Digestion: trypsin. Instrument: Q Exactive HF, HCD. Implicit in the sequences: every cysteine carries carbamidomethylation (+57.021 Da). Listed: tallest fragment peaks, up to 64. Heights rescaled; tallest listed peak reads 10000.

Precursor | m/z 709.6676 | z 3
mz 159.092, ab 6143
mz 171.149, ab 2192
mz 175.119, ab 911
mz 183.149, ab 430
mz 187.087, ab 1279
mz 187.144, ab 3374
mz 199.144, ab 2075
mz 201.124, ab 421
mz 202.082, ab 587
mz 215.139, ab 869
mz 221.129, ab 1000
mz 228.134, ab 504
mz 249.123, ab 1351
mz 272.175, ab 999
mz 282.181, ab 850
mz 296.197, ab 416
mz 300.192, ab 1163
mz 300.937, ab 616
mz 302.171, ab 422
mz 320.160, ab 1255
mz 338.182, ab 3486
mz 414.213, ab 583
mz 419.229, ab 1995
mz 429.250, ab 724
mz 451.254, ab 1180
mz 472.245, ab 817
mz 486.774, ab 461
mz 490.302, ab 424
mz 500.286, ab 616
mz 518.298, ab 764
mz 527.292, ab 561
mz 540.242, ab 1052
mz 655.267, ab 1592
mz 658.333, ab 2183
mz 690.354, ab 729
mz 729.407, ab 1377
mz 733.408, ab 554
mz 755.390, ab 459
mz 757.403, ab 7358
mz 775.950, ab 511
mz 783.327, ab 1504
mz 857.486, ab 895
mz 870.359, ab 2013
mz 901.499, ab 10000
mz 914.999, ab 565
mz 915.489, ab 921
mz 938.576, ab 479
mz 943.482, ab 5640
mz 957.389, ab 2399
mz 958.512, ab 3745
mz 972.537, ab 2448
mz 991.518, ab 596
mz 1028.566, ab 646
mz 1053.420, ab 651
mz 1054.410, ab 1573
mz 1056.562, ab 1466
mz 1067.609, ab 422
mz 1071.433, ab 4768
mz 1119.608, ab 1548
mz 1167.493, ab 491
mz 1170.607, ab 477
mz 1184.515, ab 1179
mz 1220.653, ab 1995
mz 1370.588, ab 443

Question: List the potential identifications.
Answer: RIEAGMVWINSSQDSDYR 99%

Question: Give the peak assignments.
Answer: 175.119 is y(1); 338.182 is y(2); 540.242 is y(4); 655.267 is y(5); 783.327 is y(6); 870.359 is y(7); 957.389 is y(8); 1071.433 is y(9); 1184.515 is y(10); 1370.588 is y(11); 527.292 is b(5); 658.333 is b(6); 757.403 is b(7); 943.482 is b(8); 472.245 is b(8)(2+); 1056.562 is b(9); 1170.607 is b(10); 1053.420 is y(9)-H2O; 1054.410 is y(9)-NH3; 1167.493 is y(10)-NH3; 729.407 is a(7); 915.489 is a(8); 1028.566 is a(9); 202.082 is internal NS; 228.134 is internal IN; 414.213 is internal WIN; 159.092 is imm. W